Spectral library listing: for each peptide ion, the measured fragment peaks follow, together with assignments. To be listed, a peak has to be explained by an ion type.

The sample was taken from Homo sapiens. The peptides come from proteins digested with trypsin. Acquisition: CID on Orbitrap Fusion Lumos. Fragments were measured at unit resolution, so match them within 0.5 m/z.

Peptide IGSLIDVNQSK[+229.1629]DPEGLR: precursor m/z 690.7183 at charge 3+
240.14	4	b3-18
258.10	3	b3
345.21	4	y3
353.23	5	b4-18
371.30	7	b4
466.32	4	b5-18
484.29	7	b5
565.94	18	y8^2+
571.32	41	y5
572.35	7	y5 isotope
599.36	4	b6
628.09	19	y15-18^3+
630.01	8	y9^2+
680.38	3	b7-18
736.60	24	y11^2+
750.61	27	b12^2+
794.08	100	y12^2+
850.63	71	y13^2+
863.59	6	b14^2+
950.64	15	y15^2+
979.20	18	y16^2+
How sure: 0.99

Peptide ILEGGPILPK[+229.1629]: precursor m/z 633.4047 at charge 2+
227.19	2	b2
376.28	8	y1
442.25	3	a5
473.31	100	y2
474.28	10	y2 isotope
520.35	12	y8^2+
539.34	7	a6
549.28	4	b6-18
567.34	6	b6
586.43	20	y3
587.43	4	y3 isotope
652.41	2	a7
662.37	5	b7-18
680.43	14	b7
765.54	5	a8
775.45	8	b8-18
776.44	2	b8-18 isotope
793.46	43	b8
794.50	10	b8 isotope
796.57	24	y5
797.51	5	y5 isotope
853.56	5	y6
910.62	9	y7
911.61	2	y7 isotope
1039.64	3	y8
How sure: 0.99

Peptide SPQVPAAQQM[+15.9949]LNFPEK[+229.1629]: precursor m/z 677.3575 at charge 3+
301.66	21	y3^2+
375.26	9	y4^2+
376.28	13	y1
412.16	17	b4
505.32	7	y2
527.85	6	b10^2+
580.31	7	b6
602.39	58	y3
603.41	7	y3 isotope
641.28	9	b12^2+
690.29	4	y9^2+
714.97	100	b13^2+
725.99	7	y10^2+
749.52	7	y4
779.39	6	b8
801.40	9	y12-17^2+ or y12-18^2+
810.08	35	y12^2+
845.54	5	y5-18
1428.70	6	b13
How sure: 0.99